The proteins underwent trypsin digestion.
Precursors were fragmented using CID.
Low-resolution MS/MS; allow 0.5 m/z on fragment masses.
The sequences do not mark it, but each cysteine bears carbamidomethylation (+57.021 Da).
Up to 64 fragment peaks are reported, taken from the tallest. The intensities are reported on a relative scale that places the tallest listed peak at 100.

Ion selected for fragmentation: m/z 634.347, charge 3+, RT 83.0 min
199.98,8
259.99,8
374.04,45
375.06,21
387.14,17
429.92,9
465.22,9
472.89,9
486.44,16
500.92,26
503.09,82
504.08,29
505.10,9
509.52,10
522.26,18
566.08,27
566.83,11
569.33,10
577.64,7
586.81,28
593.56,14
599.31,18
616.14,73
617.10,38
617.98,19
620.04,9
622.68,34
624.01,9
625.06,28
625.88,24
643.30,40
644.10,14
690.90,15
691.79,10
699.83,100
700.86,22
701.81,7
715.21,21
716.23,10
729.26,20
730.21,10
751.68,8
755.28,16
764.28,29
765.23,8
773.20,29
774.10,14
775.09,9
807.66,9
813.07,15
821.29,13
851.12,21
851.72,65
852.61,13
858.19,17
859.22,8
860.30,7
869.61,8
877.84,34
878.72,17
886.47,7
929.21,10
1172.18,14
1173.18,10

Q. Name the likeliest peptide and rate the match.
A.
1. AQSITTIGEAAELIENLK - almost certain

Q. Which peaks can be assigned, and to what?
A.
b2	199.98
y2	259.99
y3	374.04
y8^2	465.22
y9^2	500.92
y4	503.09
y4 isotope	504.08
b11^2	522.26
b12-H2O^2	577.64
b12^2	586.81
y11^2	593.56
y5	616.14
y5 isotope	617.10
b13^2	643.30
b14-H2O^2	690.90
b14^2	699.83
b7	715.21
b7 isotope	716.23
y6	729.26
y6 isotope	730.21
y14^2	751.68
b15-H2O^2 or b8-NH3	755.28
b15^2	764.28
y15^2	807.66
b16^2	821.29
y16^2	851.72
y7	858.19
y7 isotope	859.22
b17^2	877.84

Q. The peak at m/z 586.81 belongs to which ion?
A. m/z 586.81 represents b12^2, namely the first 12 residues (AQSITTIGEAAE), charge 2+.

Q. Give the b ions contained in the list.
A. b2, b7, b11, b12, b13, b14, b15, b16 and b17.

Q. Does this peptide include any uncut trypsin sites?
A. None were missed.

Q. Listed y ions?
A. y2, y3, y4, y5, y6, y7, y8, y9, y11, y14, y15 and y16.